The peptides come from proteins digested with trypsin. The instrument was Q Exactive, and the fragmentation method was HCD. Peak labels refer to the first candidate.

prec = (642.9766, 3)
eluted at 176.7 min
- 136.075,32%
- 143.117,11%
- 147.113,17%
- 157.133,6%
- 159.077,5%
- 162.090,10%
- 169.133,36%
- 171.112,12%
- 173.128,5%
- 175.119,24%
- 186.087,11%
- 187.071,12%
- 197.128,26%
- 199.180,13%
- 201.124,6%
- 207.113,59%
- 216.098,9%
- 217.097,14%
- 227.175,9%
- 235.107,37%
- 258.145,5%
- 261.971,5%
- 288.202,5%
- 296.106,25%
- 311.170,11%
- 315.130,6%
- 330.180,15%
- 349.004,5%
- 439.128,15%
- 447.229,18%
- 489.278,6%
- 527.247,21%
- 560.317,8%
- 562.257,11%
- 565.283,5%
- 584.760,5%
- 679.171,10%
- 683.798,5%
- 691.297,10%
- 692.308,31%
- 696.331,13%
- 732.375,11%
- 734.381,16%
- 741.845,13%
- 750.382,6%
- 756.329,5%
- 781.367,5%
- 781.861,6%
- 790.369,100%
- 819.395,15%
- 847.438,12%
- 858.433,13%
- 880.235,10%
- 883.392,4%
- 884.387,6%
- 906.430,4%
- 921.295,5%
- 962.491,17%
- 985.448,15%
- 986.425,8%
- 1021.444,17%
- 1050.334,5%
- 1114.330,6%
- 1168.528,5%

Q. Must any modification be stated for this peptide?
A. No reportable modification.

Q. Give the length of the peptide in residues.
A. Length: 17 residues.

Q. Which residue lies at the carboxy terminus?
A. The residue is arginine (R).

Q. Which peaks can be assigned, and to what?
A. 175.119 [y1 +R] | 447.229 [y4 +GNT] | 562.257 [y5 +D] | 691.297 [y6 +E] | 819.395 [y7 +K] | 1021.444 [y9 +SD] | 1168.528 [y10 +F] | 584.760 [y10^2+] | 692.308 [y12^2+ +NT] | 741.845 [y13^2+ +V] | 790.369 [y14^2+ +P] | 527.247 [y14^3+] | 235.107 [b2 +FS] | 683.798 [y12-NH3^2+] | 781.367 [y14-H2O^2+] | 781.861 [y14-NH3^2+] | 217.097 [b2-H2O] | 330.180 [b3-H2O] | 207.113 [a2] | 169.133 [internal PV-CO] | 173.128 [internal SI-CO] | 197.128 [internal PV] | 201.124 [internal SI] | 216.098 [internal NT] | 258.145 [internal KE] | 311.170 [internal PVN]

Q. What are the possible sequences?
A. FSIPVNTFSDKEDGNTR
Probability correct: 0.99